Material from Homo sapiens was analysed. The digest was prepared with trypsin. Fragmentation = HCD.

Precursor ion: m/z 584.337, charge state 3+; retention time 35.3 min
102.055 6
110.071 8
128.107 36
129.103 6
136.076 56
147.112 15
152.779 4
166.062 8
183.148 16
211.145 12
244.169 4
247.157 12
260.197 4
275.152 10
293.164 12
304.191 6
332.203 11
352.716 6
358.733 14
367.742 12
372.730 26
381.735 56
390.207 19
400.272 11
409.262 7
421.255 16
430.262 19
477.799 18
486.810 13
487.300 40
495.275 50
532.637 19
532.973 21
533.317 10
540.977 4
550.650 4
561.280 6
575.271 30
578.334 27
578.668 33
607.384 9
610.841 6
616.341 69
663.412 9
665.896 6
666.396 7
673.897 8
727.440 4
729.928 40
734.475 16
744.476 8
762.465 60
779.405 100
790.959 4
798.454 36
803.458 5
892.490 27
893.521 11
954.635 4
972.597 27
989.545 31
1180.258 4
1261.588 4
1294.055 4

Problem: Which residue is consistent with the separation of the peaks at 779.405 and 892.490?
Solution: For a gap of 113.085, the match is leucine or isoleucine (L/I), with residue mass 113.084.

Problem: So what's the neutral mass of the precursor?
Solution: The value is 1749.989 Da, the product of (m/z − 1.00728) and 3.

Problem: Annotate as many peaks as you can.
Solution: 147.11 -> y1+ +K | 400.27 -> y3+ +PR | 487.30 -> y4+ +S | 616.34 -> y5+ +E | 779.41 -> y6+ +Y | 390.21 -> y6++ | 892.49 -> y7+ +L | 989.55 -> y8+ +P | 495.28 -> y8++ | 729.93 -> y12++ | 798.45 -> y13++ +H | 532.64 -> y13+++ | 293.16 -> b2+ +[+42.0106]-LH | 332.20 -> b5++ +IRT | 762.47 -> b6+ +V | 381.74 -> b6++ | 430.26 -> b7++ +P | 972.60 -> b8+ +L | 486.81 -> b8++ | 129.10 -> y1-H2O+ | 275.15 -> b2-H2O+ | 372.73 -> b6-H2O++ | 421.26 -> b7-H2O++ | 477.80 -> b8-H2O++ | 128.11 -> a1+ | 578.33 -> parent-H2O+++ | 578.67 -> parent-NH3+++ | 183.15 -> internal PL-CO | 211.15 -> internal PL | 102.06 -> E immonium | 110.07 -> H immonium | 136.08 -> Y immonium | 532.97 -> y13+++ 13C

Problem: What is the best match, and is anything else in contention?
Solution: {"[+42.0106]-LHIRTVPLYESPRK": "99%"}